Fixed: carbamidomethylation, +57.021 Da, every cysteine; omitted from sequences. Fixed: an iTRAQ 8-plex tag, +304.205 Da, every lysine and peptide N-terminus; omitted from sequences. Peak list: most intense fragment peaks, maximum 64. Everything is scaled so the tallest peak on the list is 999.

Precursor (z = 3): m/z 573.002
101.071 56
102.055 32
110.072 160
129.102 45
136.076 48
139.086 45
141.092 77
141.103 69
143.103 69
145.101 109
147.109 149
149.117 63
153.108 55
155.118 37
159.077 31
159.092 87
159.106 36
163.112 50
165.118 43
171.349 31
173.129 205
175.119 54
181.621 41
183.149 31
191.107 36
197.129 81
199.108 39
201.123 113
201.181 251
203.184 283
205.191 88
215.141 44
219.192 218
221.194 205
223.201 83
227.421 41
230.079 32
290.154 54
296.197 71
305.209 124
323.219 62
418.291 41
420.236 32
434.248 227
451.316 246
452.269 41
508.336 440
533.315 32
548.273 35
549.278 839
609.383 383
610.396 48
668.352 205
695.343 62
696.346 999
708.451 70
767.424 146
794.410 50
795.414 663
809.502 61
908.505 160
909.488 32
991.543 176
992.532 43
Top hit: EDFVLTVTGK
Confidence: 99%
Lower-ranked matches: none
PTMs: only the fixed ones
Elemental formula: C64[13C]14H129N17[15N]2O23
Theoretical neutral mass: 1715.9919 Da
Matched intensity: 60%
Bonds covered: 9 of 9
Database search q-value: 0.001
Measured neutral mass: 1715.984 Da
Order taken from the database: none
Peak assignments: 102.055 = Imm-E, 159.077 = int. TG, 173.129 = int. TV-CO, 201.123 = int. TV, 305.209 = cleaved tag, 434.248 = b1+, 451.316 = y1+, 508.336 = y2+, 549.278 = b2+, 609.383 = y3+, 668.352 = a3+, 696.346 = b3+, 708.451 = y4+, 767.424 = a4+, 795.414 = b4+, 809.502 = y5+, 908.505 = b5+, 991.543 = b6-H2O+

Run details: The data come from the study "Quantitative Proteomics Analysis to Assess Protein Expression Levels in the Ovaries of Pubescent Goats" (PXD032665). The sample is from Capra hircus. Sample conditions: strain: Anhui white goat; material: ovary; itraq mix: prepubertal and pubertal ovaries. The protein sample was treated with trypsin for digestion. The instrument in this experiment was Q Exactive HF.